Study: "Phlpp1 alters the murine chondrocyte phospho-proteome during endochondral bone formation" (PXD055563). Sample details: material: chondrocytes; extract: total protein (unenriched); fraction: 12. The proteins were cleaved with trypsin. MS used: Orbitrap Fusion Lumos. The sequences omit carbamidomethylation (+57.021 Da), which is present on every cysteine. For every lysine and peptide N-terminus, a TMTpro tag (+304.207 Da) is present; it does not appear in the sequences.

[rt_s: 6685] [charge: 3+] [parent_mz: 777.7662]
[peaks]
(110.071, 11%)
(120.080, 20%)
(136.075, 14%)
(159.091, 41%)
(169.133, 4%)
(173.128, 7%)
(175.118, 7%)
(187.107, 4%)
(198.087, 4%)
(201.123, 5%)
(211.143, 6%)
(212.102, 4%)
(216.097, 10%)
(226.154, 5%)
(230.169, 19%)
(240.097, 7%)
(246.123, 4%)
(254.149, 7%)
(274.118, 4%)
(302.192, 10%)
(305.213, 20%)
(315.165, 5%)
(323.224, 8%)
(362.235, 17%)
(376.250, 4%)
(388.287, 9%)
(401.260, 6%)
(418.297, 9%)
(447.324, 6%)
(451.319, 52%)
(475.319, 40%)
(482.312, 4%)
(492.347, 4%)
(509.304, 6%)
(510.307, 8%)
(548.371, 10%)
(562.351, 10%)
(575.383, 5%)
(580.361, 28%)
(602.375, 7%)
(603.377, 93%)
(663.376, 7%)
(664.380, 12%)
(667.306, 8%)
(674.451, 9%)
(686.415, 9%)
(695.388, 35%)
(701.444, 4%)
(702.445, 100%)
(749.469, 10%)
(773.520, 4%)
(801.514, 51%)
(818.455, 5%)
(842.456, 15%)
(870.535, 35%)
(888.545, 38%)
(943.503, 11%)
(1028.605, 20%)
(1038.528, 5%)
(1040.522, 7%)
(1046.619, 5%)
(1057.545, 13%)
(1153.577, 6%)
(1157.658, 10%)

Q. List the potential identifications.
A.
1. GIQVVSWTVNTFDEK [very strong, 99%]

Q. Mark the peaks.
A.
451.32: y1
580.36: y2
695.39: y3
842.46: y4
943.50: y5
1057.55: y6
362.24: b1
475.32: b2
603.38: b3
702.45: b4
801.51: b5
888.55: b6
562.35: y2-H2O
1040.52: y6-NH3
870.54: b6-H2O
1157.66: b8-H2O
447.32: a2
575.38: a3
674.45: a4
773.52: a5
173.13: int(TV-CO)
187.11: int(VS)
198.09: int(NT-H2O)
201.12: int(TV)
216.10: int(NT)
246.12: int(SW-CO)
274.12: int(SW)
315.17: int(TVN)
120.08: imm(F)
159.09: imm(W)
305.21: tag ion